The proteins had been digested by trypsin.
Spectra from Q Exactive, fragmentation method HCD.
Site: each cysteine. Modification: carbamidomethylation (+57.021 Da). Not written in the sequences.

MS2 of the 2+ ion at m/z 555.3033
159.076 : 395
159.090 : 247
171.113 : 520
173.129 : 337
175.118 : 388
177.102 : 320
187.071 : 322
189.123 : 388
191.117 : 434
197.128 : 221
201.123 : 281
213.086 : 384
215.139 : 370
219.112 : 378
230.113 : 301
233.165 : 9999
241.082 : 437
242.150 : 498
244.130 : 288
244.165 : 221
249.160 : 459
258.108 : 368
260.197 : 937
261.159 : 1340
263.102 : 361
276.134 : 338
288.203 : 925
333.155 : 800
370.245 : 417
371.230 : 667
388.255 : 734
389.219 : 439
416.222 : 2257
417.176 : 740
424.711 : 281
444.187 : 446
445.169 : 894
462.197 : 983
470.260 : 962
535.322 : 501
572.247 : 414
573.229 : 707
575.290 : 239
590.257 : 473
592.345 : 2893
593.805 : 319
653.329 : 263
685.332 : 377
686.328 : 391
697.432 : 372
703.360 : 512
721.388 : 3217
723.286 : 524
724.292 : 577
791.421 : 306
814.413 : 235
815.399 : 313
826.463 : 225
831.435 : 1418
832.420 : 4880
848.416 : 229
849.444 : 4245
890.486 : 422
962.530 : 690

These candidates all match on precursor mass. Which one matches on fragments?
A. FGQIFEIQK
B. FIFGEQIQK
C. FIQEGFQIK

Selected: C, FIQEGFQIK. A count of matched b and y ions gives 3 for A, 4 for B and 9 for C.

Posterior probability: 99%
Fragment annotation:
159.076	EG-28 internal
187.071	EG internal
230.113	QE-28 internal
233.165	a2
242.150	IQ internal
258.108	QE internal
260.197	y2
261.159	b2
276.134	FQ internal
333.155	GFQ internal
370.245	y3-18
371.230	y3-17
388.255	y3
389.219	b3
416.222	y7-18^2
462.197	QEGF internal
535.322	y4
592.345	y5
721.388	y6
831.435	y7-18
832.420	y7-17
849.444	y7
962.530	y8